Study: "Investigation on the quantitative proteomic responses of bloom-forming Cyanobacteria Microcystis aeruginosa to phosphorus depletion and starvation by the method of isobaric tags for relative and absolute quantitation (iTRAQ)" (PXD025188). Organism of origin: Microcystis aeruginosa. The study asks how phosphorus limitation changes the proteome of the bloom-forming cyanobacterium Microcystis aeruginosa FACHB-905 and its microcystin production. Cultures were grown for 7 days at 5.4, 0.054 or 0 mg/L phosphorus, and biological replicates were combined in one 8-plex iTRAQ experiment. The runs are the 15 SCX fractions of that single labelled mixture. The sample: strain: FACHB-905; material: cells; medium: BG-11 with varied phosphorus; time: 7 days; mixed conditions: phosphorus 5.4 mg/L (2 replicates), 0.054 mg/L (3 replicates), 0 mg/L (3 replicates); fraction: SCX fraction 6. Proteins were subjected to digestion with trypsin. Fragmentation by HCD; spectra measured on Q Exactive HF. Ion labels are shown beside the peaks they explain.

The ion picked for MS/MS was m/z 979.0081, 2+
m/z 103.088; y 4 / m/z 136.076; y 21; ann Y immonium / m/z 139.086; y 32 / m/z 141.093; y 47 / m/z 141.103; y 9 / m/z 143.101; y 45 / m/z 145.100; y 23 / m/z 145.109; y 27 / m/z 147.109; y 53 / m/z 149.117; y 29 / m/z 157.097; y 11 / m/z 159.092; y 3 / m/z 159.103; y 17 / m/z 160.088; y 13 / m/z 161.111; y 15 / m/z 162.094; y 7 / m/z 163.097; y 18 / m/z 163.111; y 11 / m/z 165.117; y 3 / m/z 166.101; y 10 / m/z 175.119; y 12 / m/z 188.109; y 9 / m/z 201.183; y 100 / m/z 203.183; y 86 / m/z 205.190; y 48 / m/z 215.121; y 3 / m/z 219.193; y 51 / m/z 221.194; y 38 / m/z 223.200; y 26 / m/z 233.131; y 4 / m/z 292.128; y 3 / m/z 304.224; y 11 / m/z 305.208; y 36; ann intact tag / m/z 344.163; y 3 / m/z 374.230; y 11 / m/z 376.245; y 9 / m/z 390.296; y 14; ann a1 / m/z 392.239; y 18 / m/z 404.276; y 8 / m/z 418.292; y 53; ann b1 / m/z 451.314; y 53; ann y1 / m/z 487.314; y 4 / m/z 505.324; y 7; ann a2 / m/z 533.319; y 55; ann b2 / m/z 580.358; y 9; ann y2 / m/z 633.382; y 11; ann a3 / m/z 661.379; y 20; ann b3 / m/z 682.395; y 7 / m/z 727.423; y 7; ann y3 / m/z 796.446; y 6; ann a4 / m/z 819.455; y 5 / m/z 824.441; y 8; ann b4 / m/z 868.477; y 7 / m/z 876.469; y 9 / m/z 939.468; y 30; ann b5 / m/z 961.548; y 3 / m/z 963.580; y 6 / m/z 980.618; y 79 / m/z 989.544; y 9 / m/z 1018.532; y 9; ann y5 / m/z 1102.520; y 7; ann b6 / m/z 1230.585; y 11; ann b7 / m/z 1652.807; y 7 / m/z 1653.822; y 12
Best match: (itraq8)-LDQYDYQFEK(itraq8)
ID confidence: 0.99
Alternative assignments: nothing close
Modifications: an iTRAQ 8-plex tag on the N-terminus and an iTRAQ 8-plex tag on K10; Error: -3.8 ppm; Cleavages seen: 9 of 9; Protein match: Nucleic acid-binding protein (nbp1, B0JPE8); Termini: one end was not made by the enzyme